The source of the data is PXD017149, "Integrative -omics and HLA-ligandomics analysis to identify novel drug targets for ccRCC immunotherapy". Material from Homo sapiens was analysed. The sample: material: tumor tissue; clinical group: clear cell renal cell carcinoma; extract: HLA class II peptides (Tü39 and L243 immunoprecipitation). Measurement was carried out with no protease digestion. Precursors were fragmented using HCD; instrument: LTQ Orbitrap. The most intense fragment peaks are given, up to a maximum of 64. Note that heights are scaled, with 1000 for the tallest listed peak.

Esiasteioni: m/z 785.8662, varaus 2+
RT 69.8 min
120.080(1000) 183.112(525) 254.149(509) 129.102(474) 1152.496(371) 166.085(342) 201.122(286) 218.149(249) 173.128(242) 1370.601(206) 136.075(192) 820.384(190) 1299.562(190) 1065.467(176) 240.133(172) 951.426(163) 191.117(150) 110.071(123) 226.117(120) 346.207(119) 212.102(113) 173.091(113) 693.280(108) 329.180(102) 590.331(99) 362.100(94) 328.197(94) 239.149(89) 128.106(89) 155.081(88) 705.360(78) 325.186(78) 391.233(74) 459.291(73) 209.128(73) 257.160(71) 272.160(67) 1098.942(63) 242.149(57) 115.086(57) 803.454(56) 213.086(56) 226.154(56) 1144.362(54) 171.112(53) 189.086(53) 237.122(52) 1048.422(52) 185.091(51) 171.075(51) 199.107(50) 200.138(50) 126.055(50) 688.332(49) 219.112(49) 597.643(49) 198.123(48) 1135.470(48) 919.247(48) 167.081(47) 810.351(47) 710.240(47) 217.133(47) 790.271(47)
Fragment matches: y2 +KA = 218.149, y3 +Q = 346.207, y4 +L = 459.291, y5 +M = 590.331, y6 +D = 705.360, y7 +D = 820.384, y8 +M = 951.426, y9 +N = 1065.467, y10 +S = 1152.496, y11 +F = 1299.562, y12 +A = 1370.601, b2 +VT = 201.122, b3 +A = 272.160, y2-H2O = 200.138, y3-H2O = 328.197, y3-NH3 = 329.180, y6-NH3 = 688.332, y10-NH3 = 1135.470, b2-H2O = 183.112, b3-H2O = 254.149, a2 = 173.128, internal TA-H2O = 155.081, internal TA = 173.091, internal AF-CO = 191.117, internal AF = 219.112, internal LQ = 242.149, internal QK = 257.160, internal MDD = 362.100, imm. F = 120.080
Possible peptides:
1) VTAFSNMDDMLQKA (very high, 99%)
PTMs: none; Chemical formula: C66H107N17O23S2; Theoretical neutral mass: 1569.7167 Da; Precursor error: +0.7 ppm; Source protein: Collagen alpha-1(XV) chain (COL15A1, P39059); Protein positions: 1135-1148; Species: Homo sapiens; Observed mass: 1569.718 Da; Residues the ladder does not order: V1-T2, K13-A14